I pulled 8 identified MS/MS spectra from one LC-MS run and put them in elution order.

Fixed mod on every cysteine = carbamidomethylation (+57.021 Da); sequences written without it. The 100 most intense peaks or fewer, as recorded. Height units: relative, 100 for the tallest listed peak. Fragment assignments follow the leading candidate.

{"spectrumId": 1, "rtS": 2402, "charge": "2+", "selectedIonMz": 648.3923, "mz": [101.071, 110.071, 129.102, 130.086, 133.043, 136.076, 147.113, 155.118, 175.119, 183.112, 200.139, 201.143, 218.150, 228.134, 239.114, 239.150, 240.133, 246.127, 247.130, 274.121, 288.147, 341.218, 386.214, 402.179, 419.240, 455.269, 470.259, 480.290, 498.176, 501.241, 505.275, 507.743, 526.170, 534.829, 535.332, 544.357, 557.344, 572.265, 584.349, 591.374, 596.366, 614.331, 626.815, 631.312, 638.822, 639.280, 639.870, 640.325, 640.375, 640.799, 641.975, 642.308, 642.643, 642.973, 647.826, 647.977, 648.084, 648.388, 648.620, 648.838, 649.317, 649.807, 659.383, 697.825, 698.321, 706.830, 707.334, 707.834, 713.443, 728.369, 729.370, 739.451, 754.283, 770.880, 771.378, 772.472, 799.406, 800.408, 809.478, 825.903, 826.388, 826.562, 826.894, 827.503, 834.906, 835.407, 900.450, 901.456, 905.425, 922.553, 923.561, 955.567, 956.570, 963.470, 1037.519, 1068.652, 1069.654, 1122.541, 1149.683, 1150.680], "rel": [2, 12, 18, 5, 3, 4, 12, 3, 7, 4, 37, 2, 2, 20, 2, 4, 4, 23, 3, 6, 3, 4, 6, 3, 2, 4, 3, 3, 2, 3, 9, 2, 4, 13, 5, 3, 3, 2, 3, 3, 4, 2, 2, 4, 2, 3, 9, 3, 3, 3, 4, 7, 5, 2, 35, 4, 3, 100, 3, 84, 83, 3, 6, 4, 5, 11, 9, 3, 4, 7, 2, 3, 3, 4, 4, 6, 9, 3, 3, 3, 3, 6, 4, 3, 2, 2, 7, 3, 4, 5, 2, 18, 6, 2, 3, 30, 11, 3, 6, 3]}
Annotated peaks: {"147.113": "y1", "557.344": "y5", "713.443": "y6", "955.567": "y8", "1068.652": "y9", "534.829": "y9(2+)", "591.374": "y10(2+)", "228.134": "b2", "341.218": "b3", "470.259": "b4", "739.451": "b6", "1149.683": "b10", "129.102": "y1-H2O", "130.086": "y1-NH3", "200.139": "a2", "639.870": "precursor-NH3(2+)", "101.071": "imm(Q)", "201.143": "a2 M+1", "535.332": "y9(2+) M+1", "640.375": "precursor-NH3(2+) M+1", "956.570": "y8 M+1", "1069.654": "y9 M+1", "1150.680": "b10 M+1"}
Peptide: NIIEIRPQGKK
Confidence: 99%
Likely co-fragmented peptide: CIQKPYDHTANLDNPR, charge 3, m/z 647.98; its peaks: y1 175.119, b2 274.121, y3 386.214, b3 402.179, y4 501.241, y6 728.369, y7 799.406, y8 900.450

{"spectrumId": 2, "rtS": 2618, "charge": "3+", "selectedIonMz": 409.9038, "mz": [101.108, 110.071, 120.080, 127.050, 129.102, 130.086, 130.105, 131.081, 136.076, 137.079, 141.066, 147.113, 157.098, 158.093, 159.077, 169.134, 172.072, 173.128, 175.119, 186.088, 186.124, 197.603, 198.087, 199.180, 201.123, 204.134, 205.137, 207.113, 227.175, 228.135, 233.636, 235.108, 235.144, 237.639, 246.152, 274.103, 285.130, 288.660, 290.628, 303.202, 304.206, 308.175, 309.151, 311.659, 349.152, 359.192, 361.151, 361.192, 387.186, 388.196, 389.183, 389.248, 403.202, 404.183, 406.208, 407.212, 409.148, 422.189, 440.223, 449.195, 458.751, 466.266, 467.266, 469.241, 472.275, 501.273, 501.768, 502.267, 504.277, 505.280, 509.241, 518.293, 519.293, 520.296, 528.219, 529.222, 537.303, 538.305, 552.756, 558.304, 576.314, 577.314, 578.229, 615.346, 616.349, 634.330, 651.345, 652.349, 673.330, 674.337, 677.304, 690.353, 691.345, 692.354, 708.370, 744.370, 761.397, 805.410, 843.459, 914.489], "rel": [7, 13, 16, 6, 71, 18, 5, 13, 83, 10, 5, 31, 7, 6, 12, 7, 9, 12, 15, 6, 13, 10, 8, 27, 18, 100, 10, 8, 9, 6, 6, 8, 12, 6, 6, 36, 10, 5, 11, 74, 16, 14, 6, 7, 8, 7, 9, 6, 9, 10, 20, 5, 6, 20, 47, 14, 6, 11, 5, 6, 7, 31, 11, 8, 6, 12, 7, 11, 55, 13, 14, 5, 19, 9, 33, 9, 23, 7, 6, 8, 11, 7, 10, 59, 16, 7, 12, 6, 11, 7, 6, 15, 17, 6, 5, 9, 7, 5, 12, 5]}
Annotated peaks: {"147.113": "y1", "389.248": "y3", "518.293": "y4", "615.346": "y5", "308.175": "y5(2+)", "843.459": "y7", "914.489": "y8", "501.273": "y9(2+)", "227.175": "b2", "129.102": "y1-H2O", "130.086": "y1-NH3", "199.180": "a2", "101.108": "imm(K)", "130.105": "y1-H2O M+1", "616.349": "y5 M+1"}
Peptide: ILSADIPENKK
Confidence: 90%
Likely co-fragmented peptide: KYNLGNAYVGK, charge 3, m/z 409.56; its peaks: y2 204.134, y3 303.202, b3 406.208, y4 466.266, b4 519.293, y5 537.303, b5 576.314, y6 651.345, b6 690.353, y7 708.370, b7 761.397

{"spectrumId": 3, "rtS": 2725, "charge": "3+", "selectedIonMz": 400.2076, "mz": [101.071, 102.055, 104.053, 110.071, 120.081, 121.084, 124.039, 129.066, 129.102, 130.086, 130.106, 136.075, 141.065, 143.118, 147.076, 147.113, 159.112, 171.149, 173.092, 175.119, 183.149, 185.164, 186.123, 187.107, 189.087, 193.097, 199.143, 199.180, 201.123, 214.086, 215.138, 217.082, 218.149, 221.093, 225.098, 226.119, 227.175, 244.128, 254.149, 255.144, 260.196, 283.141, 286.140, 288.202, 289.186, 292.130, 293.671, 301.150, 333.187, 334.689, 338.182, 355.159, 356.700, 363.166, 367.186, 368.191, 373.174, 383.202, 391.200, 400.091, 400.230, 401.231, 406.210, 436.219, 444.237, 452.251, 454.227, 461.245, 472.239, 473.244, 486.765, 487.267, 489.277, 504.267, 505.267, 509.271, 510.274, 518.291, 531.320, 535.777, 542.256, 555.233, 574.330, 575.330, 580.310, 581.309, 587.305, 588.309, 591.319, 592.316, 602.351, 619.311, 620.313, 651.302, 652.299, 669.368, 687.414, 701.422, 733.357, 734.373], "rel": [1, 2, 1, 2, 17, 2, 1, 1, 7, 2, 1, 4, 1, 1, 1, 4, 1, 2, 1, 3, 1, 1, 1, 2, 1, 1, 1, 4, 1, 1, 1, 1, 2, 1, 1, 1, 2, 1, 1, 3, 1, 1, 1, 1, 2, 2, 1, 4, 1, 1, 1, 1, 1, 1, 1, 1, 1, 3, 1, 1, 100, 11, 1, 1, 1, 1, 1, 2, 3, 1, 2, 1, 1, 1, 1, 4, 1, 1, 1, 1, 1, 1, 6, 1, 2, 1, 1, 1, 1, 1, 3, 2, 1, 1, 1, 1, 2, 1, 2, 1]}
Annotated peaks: {"147.113": "y1", "218.149": "y2", "289.186": "y3", "452.251": "y4", "509.271": "y5", "255.144": "y5(2+)", "580.310": "y6", "244.128": "b2", "373.174": "b3", "472.239": "b4", "619.311": "b5", "129.102": "y1-H2O", "130.086": "y1-NH3", "201.123": "y2-NH3", "226.119": "b2-H2O", "355.159": "b3-H2O", "454.227": "b4-H2O", "301.150": "b5-H2O(2+)", "292.130": "int. AGY", "363.166": "int. AGYA", "102.055": "imm(E)", "120.081": "imm(F)", "136.075": "imm(Y)", "121.084": "imm(F) M+1", "130.106": "y1-H2O M+1", "473.244": "b4 M+1", "510.274": "y5 M+1", "581.309": "y6 M+1", "620.313": "b5 M+1"}
Peptide: KDEVFAGYAAK
Confidence: 99%

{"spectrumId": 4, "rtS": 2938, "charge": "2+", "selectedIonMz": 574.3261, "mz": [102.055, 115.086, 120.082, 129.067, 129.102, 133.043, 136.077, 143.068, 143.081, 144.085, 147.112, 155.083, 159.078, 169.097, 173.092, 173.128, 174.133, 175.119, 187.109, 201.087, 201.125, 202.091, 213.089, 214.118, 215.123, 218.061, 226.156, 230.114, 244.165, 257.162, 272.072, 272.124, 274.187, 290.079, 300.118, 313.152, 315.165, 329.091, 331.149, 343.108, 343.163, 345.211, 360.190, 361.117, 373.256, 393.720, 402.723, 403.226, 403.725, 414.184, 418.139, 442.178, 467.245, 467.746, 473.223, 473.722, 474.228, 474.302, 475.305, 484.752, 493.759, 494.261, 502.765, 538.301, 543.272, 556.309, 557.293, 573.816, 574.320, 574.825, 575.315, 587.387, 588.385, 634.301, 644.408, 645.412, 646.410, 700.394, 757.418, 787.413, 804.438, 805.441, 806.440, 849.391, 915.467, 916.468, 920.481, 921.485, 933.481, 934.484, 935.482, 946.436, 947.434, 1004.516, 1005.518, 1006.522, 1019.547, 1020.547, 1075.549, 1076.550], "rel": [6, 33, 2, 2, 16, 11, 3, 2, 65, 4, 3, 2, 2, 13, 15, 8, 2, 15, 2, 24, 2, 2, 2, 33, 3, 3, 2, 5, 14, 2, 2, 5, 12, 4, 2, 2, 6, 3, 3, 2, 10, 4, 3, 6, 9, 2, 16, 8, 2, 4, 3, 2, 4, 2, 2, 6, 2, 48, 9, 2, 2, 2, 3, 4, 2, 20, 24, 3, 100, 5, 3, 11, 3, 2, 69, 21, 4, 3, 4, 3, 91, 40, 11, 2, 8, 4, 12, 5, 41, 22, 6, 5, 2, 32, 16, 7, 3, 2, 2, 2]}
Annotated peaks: {"175.119": "y1", "700.394": "y6", "757.418": "y7", "920.481": "y8", "1019.547": "y9", "136.077": "imm(Y)", "921.485": "y8 M+1", "1020.547": "y9 M+1"}
Peptide: KVYGPDIISR
Confidence: 90%
Likely co-fragmented peptide: AAAECGITVVR, charge 2, m/z 573.80; its peaks: b2 143.081, b3 214.118, y2 274.187, b4 343.163, y3 373.256, y4 474.302, y5 587.387, y6 644.408, y7 804.438, y8 933.481, y9 1004.516, y10 1075.549

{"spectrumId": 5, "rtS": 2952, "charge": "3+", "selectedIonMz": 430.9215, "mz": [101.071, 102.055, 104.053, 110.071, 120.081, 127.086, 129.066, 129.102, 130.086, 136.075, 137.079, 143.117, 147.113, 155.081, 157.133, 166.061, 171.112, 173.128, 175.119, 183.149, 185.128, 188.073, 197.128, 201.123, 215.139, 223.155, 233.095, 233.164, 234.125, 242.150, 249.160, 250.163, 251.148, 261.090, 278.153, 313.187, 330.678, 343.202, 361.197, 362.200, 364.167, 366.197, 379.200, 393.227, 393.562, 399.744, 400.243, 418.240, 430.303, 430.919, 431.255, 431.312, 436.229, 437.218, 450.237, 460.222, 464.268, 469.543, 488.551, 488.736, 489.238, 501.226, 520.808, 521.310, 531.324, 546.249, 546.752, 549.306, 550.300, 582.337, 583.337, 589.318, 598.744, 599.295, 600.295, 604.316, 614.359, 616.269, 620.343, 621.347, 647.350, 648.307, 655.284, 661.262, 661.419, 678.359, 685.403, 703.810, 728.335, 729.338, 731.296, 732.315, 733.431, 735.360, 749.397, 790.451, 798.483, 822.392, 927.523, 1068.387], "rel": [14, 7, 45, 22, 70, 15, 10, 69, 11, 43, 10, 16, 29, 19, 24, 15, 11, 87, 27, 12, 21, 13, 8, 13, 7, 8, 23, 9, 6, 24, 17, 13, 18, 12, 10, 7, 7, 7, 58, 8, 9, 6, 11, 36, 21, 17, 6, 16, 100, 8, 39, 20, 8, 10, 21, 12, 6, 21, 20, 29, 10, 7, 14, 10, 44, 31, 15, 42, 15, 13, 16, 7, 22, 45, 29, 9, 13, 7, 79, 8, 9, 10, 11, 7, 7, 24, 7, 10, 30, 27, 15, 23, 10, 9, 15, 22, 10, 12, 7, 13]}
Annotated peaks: {"175.119": "y1", "418.240": "y3", "531.324": "y4", "798.483": "y7", "399.744": "y7(2+)", "927.523": "y8", "464.268": "y8(2+)", "520.808": "y9(2+)", "393.227": "y10(3+)", "251.148": "b2", "550.300": "b5", "647.350": "b6", "223.155": "a2", "430.919": "precursor(3+)", "102.055": "imm(E)", "110.071": "imm(H)", "393.562": "y10(3+) M+1", "400.243": "y7(2+) M+1", "521.310": "y9(2+) M+1"}
Peptide: IHLEGPIIKDR
Confidence: 90%

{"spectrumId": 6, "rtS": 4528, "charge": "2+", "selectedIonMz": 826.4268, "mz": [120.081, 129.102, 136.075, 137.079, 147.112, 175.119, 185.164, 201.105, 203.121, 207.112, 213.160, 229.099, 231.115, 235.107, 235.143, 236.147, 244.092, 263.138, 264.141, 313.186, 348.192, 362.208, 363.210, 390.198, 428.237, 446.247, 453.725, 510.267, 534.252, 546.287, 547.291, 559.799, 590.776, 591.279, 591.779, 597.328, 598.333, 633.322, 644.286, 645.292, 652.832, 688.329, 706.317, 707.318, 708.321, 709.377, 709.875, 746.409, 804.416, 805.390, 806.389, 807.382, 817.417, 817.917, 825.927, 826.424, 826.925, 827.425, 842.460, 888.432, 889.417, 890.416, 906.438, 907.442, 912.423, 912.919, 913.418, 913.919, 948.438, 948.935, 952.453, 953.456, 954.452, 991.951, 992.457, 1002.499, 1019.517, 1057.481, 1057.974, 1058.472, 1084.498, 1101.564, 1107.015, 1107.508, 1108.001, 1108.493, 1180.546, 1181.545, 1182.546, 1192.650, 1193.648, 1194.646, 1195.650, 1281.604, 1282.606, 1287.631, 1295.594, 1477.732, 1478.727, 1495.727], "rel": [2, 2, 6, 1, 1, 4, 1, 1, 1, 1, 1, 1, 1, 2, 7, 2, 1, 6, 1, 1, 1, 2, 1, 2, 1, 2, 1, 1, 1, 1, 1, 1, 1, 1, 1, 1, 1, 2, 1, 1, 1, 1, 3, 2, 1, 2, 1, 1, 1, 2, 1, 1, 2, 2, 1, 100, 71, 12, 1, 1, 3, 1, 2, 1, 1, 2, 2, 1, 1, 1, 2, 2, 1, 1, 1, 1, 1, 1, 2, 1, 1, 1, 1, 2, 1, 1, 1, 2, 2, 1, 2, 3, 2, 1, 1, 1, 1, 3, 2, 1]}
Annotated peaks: {"175.119": "y1", "446.247": "y3", "906.438": "y7", "453.725": "y7(2+)", "1019.517": "y8", "510.267": "y8(2+)", "559.799": "y9(2+)", "652.832": "y11(2+)", "709.377": "y12(2+)", "235.107": "b2", "348.192": "b3", "534.252": "b5", "633.322": "b6", "746.409": "b7", "1477.732": "b13", "428.237": "y3-H2O", "888.432": "y7-H2O", "889.417": "y7-NH3", "1002.499": "y8-NH3", "1101.564": "y9-NH3", "1287.631": "y11-NH3", "207.112": "a2", "817.417": "precursor-H2O(2+)", "826.424": "precursor(2+)", "120.081": "imm(F)", "136.075": "imm(Y)", "137.079": "imm(Y) M+1", "709.875": "y12(2+) M+1", "817.917": "precursor-H2O(2+) M+1", "826.925": "precursor(2+) M+1", "827.425": "precursor(2+) M+2", "890.416": "y7-NH3 M+1", "907.442": "y7 M+1", "1478.727": "b13 M+1"}
Peptide: AYLGEVLPTFDRDR
Confidence: 99%
Likely co-fragmented peptide: YVVMSAPSKDDTPMFVCGVNEK, charge 3, m/z 825.38; its peaks: y1 147.112, b2 263.138, b3 362.208, y3 390.198, y5 546.287, y6 706.317, y7 805.390, y8 952.453, y10 1180.546

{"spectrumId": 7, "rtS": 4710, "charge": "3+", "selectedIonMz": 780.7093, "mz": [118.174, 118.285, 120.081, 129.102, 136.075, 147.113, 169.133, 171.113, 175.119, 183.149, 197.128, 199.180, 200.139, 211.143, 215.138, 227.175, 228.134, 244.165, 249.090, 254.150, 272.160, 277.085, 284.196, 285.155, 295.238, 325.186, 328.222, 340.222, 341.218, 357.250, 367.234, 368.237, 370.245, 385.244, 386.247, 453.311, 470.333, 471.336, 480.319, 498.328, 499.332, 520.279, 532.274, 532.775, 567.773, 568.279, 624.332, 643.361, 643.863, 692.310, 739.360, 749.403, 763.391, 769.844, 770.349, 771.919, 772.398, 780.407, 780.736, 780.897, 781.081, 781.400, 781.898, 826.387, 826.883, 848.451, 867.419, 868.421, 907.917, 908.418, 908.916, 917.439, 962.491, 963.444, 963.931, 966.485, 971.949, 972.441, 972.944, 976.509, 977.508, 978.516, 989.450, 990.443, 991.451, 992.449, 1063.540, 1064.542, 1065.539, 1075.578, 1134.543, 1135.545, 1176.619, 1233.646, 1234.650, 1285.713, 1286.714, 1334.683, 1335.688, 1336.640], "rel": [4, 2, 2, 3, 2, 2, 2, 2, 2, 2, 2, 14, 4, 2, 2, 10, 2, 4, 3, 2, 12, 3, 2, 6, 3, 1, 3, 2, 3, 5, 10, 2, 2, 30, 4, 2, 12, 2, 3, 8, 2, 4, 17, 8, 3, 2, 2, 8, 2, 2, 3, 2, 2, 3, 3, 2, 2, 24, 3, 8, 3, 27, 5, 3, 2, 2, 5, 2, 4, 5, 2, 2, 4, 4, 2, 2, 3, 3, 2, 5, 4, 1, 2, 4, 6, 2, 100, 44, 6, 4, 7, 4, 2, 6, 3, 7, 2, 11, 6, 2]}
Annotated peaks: {"175.119": "y1", "1134.543": "y9", "567.773": "y9(2+)", "769.844": "y13(2+)", "826.387": "y14(2+)", "907.917": "y15(2+)", "971.949": "y16(2+)", "171.113": "b2", "285.155": "b3", "963.444": "y16-NH3(2+)", "120.081": "imm(F)", "136.075": "imm(Y)", "568.279": "y9(2+) M+1", "770.349": "y13(2+) M+1", "826.883": "y14(2+) M+1", "908.418": "y15(2+) M+1", "908.916": "y15(2+) M+2", "1135.545": "y9 M+1"}
Peptide: LGNIQYISDAMPDDKEEFVR
Confidence: 90%
Likely co-fragmented peptide: M[+15.9949]EPIINSQLPEFK, charge 2, m/z 781.40; its peaks: y1 147.113, b2 277.085, y4 520.279, y7 848.451, y8 962.491, y9 1075.578, y11 1285.713

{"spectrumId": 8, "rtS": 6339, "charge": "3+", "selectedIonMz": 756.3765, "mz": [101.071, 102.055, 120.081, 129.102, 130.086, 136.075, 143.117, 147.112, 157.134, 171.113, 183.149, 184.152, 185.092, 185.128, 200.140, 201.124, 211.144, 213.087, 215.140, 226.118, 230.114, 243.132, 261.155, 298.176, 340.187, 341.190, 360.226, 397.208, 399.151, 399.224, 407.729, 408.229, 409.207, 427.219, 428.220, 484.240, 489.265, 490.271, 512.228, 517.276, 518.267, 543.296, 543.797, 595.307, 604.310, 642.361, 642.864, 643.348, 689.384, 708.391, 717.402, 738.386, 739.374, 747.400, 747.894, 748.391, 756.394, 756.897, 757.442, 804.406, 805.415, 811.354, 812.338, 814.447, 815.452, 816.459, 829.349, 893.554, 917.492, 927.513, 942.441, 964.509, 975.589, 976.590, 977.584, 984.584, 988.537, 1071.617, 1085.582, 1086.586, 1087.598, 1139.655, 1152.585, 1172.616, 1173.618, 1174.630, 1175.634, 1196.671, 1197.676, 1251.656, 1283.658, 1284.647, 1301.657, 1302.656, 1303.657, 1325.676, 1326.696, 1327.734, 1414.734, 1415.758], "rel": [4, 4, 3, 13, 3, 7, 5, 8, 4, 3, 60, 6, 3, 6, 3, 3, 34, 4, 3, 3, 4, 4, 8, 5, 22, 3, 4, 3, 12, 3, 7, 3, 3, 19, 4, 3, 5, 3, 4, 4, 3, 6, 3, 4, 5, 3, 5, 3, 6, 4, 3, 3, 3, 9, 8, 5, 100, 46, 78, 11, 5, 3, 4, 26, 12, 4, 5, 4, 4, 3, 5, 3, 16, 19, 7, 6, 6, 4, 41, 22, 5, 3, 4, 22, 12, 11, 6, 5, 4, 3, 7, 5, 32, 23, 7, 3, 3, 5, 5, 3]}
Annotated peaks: {"147.112": "y1", "517.276": "y5", "604.310": "y6", "717.402": "y7", "814.447": "y8", "407.729": "y8(2+)", "927.513": "y9", "1325.676": "y13", "243.132": "b2", "829.349": "b7", "942.441": "b8", "129.102": "y1-H2O", "130.086": "y1-NH3", "200.140": "y2-H2O", "201.124": "y2-NH3", "811.354": "b7-H2O", "812.338": "b7-NH3", "102.055": "a1", "215.140": "a2", "408.229": "y8(2+) M+1", "815.452": "y8 M+1", "816.459": "y8 M+2"}
Peptide: EIEDDNLLPDADIPLSPMAAK
Confidence: 90%

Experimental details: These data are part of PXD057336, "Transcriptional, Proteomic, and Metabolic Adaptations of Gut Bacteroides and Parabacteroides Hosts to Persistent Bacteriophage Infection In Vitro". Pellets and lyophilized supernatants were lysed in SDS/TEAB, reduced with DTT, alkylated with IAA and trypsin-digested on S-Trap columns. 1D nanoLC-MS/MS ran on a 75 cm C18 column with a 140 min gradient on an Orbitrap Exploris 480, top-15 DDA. Digestion was done with trypsin. Run on Orbitrap Exploris 480, fragmented with HCD.